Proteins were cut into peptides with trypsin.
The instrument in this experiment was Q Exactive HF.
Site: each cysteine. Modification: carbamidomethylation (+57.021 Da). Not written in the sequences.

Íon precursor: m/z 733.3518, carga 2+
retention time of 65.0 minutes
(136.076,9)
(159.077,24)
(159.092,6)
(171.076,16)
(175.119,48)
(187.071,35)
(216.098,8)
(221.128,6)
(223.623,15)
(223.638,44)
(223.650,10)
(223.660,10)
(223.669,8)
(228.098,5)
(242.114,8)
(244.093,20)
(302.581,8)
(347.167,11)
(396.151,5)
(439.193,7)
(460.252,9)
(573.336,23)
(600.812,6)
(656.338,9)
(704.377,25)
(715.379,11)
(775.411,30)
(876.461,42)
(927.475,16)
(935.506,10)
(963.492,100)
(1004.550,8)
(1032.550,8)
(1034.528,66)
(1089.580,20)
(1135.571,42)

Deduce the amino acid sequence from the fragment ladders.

The precursor, m/z 733.3518 with charge state 2+, has neutral mass 1464.689 Da.

y-ion ladder, read starting at the C-terminus, from H2O plus a proton (19.018):
y1 175.119: +156.101 = R
y3 347.167: +172.048 = a gap that may be D + G (this step gives no order)
y4 460.252: +113.085 = L/I
y5 573.336: +113.084 = L/I
y6 704.377: +131.041 = M
y7 775.411: +71.034 = A
y8 876.461: +101.050 = T
y9 963.492: +87.031 = S
y10 1034.528: +71.036 = A
y11 1135.571: +101.043 = T
From the final y ion to the full peptide (MH+): 330.13 = a stretch of undetermined residues

b ladder (N-terminus first), start = proton (1.007):
b(n) 187.071: +186.064 = a gap that may be W, or A + D, or E + G (this step gives no order)
b(n) 244.093: +57.022 = G

From b 244.093, y 1135.571 and the neutral mass: 87.04 = S

These steps get as far as {186.064}GSTASTAMLL{172.048}R, leaving the gaps open. L stands for leucine or isoleucine, which have the same mass.

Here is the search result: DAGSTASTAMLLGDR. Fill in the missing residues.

186.064 = DA (calculated 186.064)
172.048 = GD (calculated 172.048)
Calculated mass 1464.688 Da; observed 1464.689 Da.

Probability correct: 99%
Matched peaks: 159.077 = a2, 175.119 = y1, 187.071 = b2, 216.098 = a3, 244.093 = b3, 347.167 = y3, 460.252 = y4, 573.336 = y5, 704.377 = y6, 775.411 = y7, 876.461 = y8, 963.492 = y9, 1034.528 = y10, 1135.571 = y11